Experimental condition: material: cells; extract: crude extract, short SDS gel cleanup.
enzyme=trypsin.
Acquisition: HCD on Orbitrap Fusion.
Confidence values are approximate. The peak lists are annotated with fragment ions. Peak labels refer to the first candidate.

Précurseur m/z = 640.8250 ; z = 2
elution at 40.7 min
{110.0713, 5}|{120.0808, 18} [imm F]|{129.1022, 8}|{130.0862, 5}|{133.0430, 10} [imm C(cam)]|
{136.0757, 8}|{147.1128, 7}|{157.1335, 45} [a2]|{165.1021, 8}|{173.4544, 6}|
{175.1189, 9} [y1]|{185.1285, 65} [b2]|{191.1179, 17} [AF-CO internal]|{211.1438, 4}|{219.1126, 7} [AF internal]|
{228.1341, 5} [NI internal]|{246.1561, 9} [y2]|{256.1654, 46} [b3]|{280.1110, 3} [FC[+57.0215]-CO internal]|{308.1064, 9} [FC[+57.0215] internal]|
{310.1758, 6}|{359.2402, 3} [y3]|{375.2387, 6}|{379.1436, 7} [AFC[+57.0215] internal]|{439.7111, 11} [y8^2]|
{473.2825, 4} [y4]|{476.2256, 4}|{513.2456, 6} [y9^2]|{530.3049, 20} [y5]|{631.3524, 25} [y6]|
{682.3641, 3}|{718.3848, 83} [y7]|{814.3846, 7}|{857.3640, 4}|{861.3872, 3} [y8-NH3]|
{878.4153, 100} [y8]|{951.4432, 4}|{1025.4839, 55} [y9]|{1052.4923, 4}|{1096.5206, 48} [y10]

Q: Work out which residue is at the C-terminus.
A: Arginine (R).

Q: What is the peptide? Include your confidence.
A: {"ALAFC[+57.0215]STGNIAR": "near certain, 99%"}

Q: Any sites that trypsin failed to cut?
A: No.

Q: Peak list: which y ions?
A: y1, y2, y3, y4, y5, y6, y7, y8, y9 and y10.

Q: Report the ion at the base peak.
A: m/z 878.4153: y8, the last 8 residues (CSTGNIAR), charge 1+.